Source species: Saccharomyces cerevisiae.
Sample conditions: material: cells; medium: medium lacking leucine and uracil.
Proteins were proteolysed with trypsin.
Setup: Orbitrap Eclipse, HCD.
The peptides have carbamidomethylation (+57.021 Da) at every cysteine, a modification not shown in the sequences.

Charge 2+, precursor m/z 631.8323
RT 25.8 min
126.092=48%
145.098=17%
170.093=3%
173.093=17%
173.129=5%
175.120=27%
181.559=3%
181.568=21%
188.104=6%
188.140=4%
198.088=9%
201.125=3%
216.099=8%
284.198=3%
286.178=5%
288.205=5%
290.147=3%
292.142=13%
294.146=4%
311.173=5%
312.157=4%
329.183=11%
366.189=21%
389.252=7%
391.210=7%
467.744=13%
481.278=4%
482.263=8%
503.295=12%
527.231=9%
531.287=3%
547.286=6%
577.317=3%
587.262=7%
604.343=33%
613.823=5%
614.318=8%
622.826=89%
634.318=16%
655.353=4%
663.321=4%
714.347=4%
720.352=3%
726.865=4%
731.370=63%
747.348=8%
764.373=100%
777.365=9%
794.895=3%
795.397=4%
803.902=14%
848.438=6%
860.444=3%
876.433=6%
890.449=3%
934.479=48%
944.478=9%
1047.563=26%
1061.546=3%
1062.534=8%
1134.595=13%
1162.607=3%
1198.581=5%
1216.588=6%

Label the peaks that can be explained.
| m/z | ion |
|---|---|
| 175.120 | y1+ +R |
| 288.205 | y2+ +I |
| 389.252 | y3+ +T |
| 503.295 | y4+ +N |
| 604.343 | y5+ +T |
| 764.373 | y6+ +C |
| 934.479 | y7+ +K[Acetyl] |
| 467.744 | y7++ |
| 1047.563 | y8+ +L |
| 1134.595 | y9+ +S |
| 216.099 | b2+ +QS |
| 329.183 | b3+ +L |
| 747.348 | y6-NH3+ |
| 198.088 | b2-H2O+ |
| 311.173 | b3-H2O+ |
| 312.157 | b3-NH3+ |
| 481.278 | b4-H2O+ |
| 482.263 | b4-NH3+ |
| 188.104 | a2+ |
| 622.826 | parent-H2O++ |
| 173.129 | internal SL-CO |
| 201.125 | internal SL |
| 284.198 | internal LK[Acetyl] |
| 126.092 | imm. K(ac)-NH3 |

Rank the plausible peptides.
QSLK[Acetyl]CTNTIR
Confidence: very high, 99%

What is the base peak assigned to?
The ion y6+ accounts for m/z 764.373: the last 6 residues (CTNTIR), charge 1+.

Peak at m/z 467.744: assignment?
Peak m/z 467.744 -> y7++: the last 7 residues (KCTNTIR), charge 2+.

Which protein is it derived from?
Phospholipid-transporting ATPase DNF1 (DNF1, P32660), residues 448 to 457.